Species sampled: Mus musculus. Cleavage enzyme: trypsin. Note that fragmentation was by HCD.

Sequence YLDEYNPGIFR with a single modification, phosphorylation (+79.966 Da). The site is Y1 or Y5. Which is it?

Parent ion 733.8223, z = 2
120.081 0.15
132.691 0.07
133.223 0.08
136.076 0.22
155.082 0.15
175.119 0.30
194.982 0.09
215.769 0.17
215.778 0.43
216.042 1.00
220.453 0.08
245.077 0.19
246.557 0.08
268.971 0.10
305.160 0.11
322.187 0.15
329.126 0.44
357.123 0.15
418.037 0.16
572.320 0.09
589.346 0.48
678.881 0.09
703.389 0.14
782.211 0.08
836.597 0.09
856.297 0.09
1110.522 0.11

Ion(s) b2 at 357.123 and y9 at 1110.522: match for Y1, no match for Y5. The position is Y1, as in Y[+79.9663]LDEYNPGIFR.

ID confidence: 0.99
Peaks accounted for: {"216.042": "a1", "589.346": "y5", "329.126": "a2", "175.119": "y1", "136.076": "imm(Y)", "245.077": "DE internal", "120.081": "imm(F)", "155.082": "PG internal", "322.187": "y2", "357.123": "b2", "703.389": "y6", "1110.522": "y9", "305.160": "y2-NH3", "572.320": "y5-NH3"}